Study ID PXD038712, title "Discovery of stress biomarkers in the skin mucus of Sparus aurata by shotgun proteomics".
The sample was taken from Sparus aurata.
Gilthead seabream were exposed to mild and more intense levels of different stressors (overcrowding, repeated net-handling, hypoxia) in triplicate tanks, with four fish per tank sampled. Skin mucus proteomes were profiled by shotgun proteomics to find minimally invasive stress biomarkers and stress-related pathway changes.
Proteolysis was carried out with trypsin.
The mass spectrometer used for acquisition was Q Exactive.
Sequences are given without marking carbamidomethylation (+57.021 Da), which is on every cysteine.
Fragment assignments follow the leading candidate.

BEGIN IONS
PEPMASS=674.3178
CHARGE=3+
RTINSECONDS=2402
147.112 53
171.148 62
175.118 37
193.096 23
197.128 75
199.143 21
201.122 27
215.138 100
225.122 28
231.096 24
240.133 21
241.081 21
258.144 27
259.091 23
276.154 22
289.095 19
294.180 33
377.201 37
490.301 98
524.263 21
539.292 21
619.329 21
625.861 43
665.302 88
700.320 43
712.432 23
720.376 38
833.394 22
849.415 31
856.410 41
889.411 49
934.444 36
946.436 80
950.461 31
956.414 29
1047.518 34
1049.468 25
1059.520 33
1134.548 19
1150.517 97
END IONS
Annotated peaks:
y1	147.112
y2	276.154
y3	377.201
y5	619.329
y6	720.376
y7	849.415
y8	950.461
y9	1047.518
y9^2	524.263
y10	1134.548
y2-18	258.144
b2-18	225.122
b8-18	956.414
a2	215.138
Candidate sequences:
#1 ELEEEKESPTETELTEK (99%)
Mods: none
Matched intensity: 31%
Backbone bonds with an ion: 9 of 16
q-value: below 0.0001
Protein match: Metastasis associated 1 family, member 3 (MTA3, A0A671YVG9)
Taxon: Sparus aurata
Measured neutral mass: 2019.932 Da
Order not shown by the fragments: E1-E7, E13-L14